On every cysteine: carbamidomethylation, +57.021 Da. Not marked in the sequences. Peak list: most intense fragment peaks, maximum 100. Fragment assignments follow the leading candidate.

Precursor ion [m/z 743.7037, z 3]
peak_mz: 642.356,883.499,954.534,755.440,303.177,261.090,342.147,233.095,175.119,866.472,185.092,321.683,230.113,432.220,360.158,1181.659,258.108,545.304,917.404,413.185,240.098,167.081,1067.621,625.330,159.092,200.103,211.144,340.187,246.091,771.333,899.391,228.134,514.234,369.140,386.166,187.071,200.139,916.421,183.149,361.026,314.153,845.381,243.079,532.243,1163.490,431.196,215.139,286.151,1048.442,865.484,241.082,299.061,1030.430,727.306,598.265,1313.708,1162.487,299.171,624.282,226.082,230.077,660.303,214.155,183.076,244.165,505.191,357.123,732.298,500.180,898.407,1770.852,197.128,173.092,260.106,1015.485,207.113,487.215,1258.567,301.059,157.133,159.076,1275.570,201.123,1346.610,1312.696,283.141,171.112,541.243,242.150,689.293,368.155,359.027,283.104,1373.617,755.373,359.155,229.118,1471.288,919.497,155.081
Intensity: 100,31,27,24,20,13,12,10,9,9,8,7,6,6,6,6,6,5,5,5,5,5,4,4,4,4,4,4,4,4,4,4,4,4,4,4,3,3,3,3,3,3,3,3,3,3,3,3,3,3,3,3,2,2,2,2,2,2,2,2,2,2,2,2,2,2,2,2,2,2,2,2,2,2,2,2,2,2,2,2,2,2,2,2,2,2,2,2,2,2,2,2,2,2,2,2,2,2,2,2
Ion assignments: 642.36: y5, 883.50: y7, 954.53: y8, 755.44: y6, 303.18: y2, 261.09: b2, 342.15: b3-H2O, 233.10: a2, 175.12: y1, 866.47: y7-NH3, 321.68: y5++, 230.11: int TQ, 432.22: y3, 360.16: b3, 1181.66: y10, 258.11: int QE, 545.30: y4, 917.40: b8, 413.19: b4-H2O, 240.10: int QE-H2O, 1067.62: y9, 625.33: y5-NH3, 200.10: int AQ, 211.14: int LP, 340.19: int PLE, 246.09: int MN, 771.33: b7-H2O, 899.39: b8-H2O, 228.13: int NL, 514.23: b5-H2O, 386.17: int QEQ, 200.14: int NL-CO, 183.15: int LP-CO, 243.08: b2-H2O, 532.24: b5, 1163.49: b10 M+1, 431.20: b4, 286.15: y2-NH3, 1048.44: b9, 865.48: y7-H2O, 1030.43: b9-H2O, 1313.71: y11 M+1, 1162.49: b10, 299.17: int NLA, 660.30: b6, 214.16: int QL-CO, 173.09: int AT, 260.11: int QM, 487.22: int TQEQ, 1275.57: b11, 1346.61: b12, 1312.70: y11, 171.11: int VA, 242.15: int QL, 368.16: int QEQ-H2O, 359.16: int TQE, 155.08: int AT-H2O
Proposed sequence: EMVATQEQMNLAQLPLEQR, probability 0.99
Mods: none | Formula: C93H157N27O32S2 | Monoisotopic mass: 2228.0929 Da | Matched intensity: 80% | Protein: NADH dehydrogenase [ubiquinone] 1 beta subcomplex subunit 7 (ndufb7, A0A8C4HX41) | Species: Dicentrarchus labrax | Measured neutral mass: 2228.089 Da | Residues whose order the peaks leave open: E1-M2, E7-Q8

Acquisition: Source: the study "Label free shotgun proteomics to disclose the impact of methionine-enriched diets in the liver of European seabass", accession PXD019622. The sample is from Dicentrarchus labrax. Conditions of this sample: material: liver; time: 85 days of feeding. Digestion of the proteins employed trypsin. Acquisition instrument: Q Exactive.